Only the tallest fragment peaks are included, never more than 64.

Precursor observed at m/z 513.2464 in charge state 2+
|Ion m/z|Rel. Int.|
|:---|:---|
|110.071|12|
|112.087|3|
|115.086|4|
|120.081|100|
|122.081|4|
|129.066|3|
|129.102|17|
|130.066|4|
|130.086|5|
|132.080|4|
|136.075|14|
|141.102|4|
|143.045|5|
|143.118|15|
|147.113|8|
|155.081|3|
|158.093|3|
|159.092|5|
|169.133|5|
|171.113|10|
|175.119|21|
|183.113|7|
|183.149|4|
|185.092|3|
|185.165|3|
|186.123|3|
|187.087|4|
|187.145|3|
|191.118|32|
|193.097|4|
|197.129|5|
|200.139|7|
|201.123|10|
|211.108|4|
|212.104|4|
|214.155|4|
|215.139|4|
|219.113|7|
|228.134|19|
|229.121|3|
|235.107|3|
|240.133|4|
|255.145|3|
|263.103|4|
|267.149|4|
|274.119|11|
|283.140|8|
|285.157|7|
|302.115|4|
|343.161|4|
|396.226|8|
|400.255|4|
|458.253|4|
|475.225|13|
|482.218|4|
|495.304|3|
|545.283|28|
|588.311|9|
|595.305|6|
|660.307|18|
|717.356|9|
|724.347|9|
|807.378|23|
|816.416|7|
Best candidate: AFFDSPWR
P(correct): 0.99
Formula: C50H64N12O12
Precursor error: +1.5 ppm
Bond coverage: 5 of 7
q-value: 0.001
Protein match: 3-hydroxyisobutyryl-CoA hydrolase (Rmet_2022, Q1LLS5)
Residues: 365-372
Species: Cupriavidus metallidurans
Neutral mass: 1024.478 Da
Order taken from the database: A1-F2, P6-W7
Ions assigned:
- Imm-R-NH3, 112.09
- Imm-F, 120.08
- y1-NH3, 158.09
- Imm-W, 159.09
- y1, 175.12
- internal SP, 185.09
- a2, 191.12
- b2, 219.11
- internal FD-CO, 235.11
- internal FD, 263.10
- y3, 458.25
- y4, 545.28
- y5, 660.31
- y6, 807.38

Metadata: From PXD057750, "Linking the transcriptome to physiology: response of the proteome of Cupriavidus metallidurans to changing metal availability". The material is from Cupriavidus metallidurans CH34. Sample conditions: medium: Tris-buffered mineral salt medium with sodium gluconate. The peptides come from proteins digested with trypsin. Recorded with HCD fragmentation (instrument: Orbitrap Exploris 480).